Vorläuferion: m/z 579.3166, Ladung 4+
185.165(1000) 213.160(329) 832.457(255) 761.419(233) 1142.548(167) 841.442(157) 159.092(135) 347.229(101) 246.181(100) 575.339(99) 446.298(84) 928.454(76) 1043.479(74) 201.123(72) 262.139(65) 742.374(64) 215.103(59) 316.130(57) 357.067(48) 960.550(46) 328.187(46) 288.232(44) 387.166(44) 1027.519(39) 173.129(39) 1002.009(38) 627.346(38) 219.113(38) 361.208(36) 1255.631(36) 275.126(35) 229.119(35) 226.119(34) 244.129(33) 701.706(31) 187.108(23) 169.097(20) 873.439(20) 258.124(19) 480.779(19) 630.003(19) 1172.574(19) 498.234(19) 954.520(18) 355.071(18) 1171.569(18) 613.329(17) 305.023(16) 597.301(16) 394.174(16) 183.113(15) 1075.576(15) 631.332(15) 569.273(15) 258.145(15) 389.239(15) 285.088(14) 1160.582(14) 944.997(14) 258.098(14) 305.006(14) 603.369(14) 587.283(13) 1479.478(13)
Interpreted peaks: 246.18 y(2) | 347.23 y(3) | 446.30 y(4) | 575.34 y(5) | 761.42 y(6) | 832.46 y(7) | 960.55 y(8) | 480.78 y(8)++ | 1075.58 y(9) | 631.33 y(10)++ | 630.00 y(15)+++ | 1002.01 y(16)++ | 213.16 b(2) | 185.17 a(2) | 173.13 int. VT-CO | 183.11 int. VT-H2O | 187.11 int. VD-CO | 201.12 int. VT | 215.10 int. VD | 229.12 int. DL | 244.13 int. DK | 258.12 int. AW | 316.13 int. WE | 328.19 int. LVD | 387.17 int. AWE | 159.09 imm(W)
Best match: VLVDLERLDWDKAWEVTVK, probability 0.99
Molecular formula: C107H168N26O31
Calculated monoisotopic mass: 2313.2369 Da
Precursor error: +0.2 ppm
Cleavages seen: 12 of 18
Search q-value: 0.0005

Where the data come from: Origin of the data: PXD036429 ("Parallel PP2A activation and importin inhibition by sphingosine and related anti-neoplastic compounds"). The sample material stems from Mus musculus. Sample details: material: recombinant PPP2R1A protein; treatment: 893-diazirine UV crosslinking; dose: 10 µM probe. Cleaved with trypsin. Mass spectrometer: Q Exactive HF. Fragmentation method: HCD.